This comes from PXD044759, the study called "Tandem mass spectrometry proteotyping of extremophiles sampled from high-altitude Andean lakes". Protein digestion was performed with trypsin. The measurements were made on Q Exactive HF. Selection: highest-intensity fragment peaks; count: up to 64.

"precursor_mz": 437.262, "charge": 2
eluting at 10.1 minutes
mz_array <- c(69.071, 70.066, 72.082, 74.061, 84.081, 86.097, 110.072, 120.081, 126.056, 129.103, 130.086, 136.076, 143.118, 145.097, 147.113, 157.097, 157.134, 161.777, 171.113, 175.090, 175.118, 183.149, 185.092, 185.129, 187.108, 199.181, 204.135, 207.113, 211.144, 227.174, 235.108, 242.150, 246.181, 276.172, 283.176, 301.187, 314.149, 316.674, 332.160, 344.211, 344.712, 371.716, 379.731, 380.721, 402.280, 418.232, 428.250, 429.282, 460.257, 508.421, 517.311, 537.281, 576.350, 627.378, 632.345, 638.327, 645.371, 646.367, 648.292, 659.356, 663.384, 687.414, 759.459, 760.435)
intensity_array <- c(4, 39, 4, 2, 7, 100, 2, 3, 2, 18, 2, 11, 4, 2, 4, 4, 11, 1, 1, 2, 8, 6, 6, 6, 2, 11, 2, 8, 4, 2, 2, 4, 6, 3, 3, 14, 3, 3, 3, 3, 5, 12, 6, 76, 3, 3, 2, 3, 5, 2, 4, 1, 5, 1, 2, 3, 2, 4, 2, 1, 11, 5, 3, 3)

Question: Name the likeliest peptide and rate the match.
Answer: IPSFKPGK [near certain, 99%]

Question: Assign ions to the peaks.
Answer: imm. L/I = 86.097 | y(7)++ = 380.721 | imm. P = 70.066 | y(1)-H2O = 129.103 | y(3) = 301.187 | y(7)-H2O++ = 371.716 | y(6) = 663.384 | int SF-CO = 207.113 | imm. K-NH3 = 84.081 | a(2) = 183.149 | int PS = 185.092 | int PSFK = 460.257 | y(5) = 576.350 | y(1) = 147.113 | b(2) = 211.144 | int PS-CO = 157.097 | int PSF-H2O = 314.149 | y(7) = 760.435 | y(4) = 429.282 | y(3)-H2O = 283.176 | int FK = 276.172 | int PSF = 332.160 | imm. F = 120.081 | int SF = 235.108 | y(2)-NH3 = 187.108 | y(6)-H2O = 645.371 | y(1)-NH3 = 130.086 | y(2) = 204.135

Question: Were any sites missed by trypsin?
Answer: None.

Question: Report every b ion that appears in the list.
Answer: b2.

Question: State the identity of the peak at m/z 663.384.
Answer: Ion: y(6). m/z: 663.384. Corresponds to the last 6 residues (SFKPGK), charge 1+.

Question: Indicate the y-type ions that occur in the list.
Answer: y1, y2, y3, y4, y5, y6 and y7.